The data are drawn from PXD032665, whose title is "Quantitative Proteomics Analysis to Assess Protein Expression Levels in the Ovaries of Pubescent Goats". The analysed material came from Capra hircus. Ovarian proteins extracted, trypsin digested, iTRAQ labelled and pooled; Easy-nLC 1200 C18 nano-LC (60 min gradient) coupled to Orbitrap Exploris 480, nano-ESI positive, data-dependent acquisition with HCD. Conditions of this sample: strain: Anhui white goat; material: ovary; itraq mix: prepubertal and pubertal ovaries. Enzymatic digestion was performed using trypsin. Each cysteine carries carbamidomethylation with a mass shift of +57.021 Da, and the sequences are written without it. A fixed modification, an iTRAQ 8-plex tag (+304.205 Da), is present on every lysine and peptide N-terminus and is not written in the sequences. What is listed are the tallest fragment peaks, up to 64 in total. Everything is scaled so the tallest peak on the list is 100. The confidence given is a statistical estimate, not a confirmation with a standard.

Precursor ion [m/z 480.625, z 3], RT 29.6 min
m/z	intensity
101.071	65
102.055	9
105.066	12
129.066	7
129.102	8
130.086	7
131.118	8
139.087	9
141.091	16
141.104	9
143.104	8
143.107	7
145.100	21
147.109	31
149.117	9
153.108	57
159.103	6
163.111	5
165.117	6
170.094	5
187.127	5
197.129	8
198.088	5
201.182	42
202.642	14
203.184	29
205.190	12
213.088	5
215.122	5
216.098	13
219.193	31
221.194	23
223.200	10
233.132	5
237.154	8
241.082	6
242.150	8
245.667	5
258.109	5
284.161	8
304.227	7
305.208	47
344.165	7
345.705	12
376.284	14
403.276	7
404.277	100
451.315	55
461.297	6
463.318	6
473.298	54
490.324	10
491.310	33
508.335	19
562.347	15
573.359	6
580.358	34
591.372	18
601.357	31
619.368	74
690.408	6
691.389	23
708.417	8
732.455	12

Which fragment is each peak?
mz,ion
451.315,y1 +K
580.358,y2 +E
708.417,y3 +Q
404.277,b1 +V
491.310,b2 +S
619.368,b3 +Q
732.455,b4 +L
562.347,y2-18
690.408,y3-18
691.389,y3-17
345.705,y3-18^2
473.298,b2-18
601.357,b3-18
376.284,a1
463.318,a2
591.372,a3
198.088,internal-SQ-18
216.098,internal-SQ
242.150,internal-QL
258.109,internal-QE
101.071,immonium Q
102.055,immonium E
305.208,cleaved tag

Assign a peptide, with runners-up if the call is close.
{"VSQLQEK": "99%"}

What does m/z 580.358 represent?
At m/z 580.358 the ion is y2, which denotes the last 2 residues (EK), charge 1+.

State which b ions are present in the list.
b1, b2, b3 and b4.